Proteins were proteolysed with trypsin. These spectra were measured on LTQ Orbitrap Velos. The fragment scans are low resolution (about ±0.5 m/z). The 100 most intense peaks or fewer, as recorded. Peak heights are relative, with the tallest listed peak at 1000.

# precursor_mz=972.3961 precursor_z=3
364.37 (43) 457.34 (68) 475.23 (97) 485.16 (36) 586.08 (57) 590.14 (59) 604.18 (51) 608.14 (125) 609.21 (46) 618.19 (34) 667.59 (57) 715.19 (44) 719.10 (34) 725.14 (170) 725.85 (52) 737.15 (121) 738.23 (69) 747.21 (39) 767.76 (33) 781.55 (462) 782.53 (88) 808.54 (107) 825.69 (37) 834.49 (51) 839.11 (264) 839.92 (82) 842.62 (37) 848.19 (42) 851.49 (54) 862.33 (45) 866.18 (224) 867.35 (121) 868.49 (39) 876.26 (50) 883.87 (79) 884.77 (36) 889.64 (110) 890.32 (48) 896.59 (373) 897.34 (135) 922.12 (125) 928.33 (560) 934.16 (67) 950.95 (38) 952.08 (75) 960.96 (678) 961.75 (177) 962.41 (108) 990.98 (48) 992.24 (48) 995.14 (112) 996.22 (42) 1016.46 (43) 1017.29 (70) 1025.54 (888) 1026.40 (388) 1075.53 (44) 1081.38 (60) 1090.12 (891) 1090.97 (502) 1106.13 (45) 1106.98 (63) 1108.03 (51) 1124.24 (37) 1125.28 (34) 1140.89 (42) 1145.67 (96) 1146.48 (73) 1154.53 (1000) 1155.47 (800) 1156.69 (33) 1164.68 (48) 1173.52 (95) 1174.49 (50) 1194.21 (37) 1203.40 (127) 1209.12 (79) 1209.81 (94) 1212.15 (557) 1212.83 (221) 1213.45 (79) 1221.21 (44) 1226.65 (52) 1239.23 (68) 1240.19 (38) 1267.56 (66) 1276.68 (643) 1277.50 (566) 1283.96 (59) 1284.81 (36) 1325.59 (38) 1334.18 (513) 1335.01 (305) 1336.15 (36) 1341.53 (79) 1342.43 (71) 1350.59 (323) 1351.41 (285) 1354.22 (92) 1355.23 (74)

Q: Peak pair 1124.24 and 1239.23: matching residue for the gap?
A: The residue matching the gap of 114.99 is aspartate (D), residue mass 115.03.

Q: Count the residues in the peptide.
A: Peptide length = 26 residues.

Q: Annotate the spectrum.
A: 608.14: y5, 737.15: y6 +E, 866.18: y7 +E, 995.14: y8 +E, 1124.24: y9 +E, 1239.23: y10 +D, 1354.22: y11 +D, 1173.52: y20^2, 1209.12: y21^2 +A, 1350.59: y24^2 +PSV, 1075.53: b11, 725.14: b14^2 +EED, 781.55: b15^2 +I, 839.11: b16^2 +D, 896.59: b17^2 +D, 960.96: b18^2 +E, 1090.12: b20^2 +EE, 1154.53: b21^2 +E, 1212.15: b22^2 +D, 808.54: b22^3, 1276.68: b23^2 +E, 1334.18: b24^2 +D, 928.33: b25^3 +D, 475.23: y4-H2O, 590.14: y5-H2O, 1145.67: b21-H2O^2, 1203.40: b22-H2O^2 or b22-NH3^2, 609.21: y5 isotope, 738.23: y6 isotope, 996.22: y8 isotope, 1240.19: y10 isotope, 1355.23: y11 isotope

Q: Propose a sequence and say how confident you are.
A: SKPSVAPTVAHEEDIDDEEEEDEDDD (firm, 99%)

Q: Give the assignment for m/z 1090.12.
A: You are looking at b20^2 at m/z 1090.12, which corresponds to the first 20 residues (SKPSVAPTVAHEEDIDDEEE), charge 2+.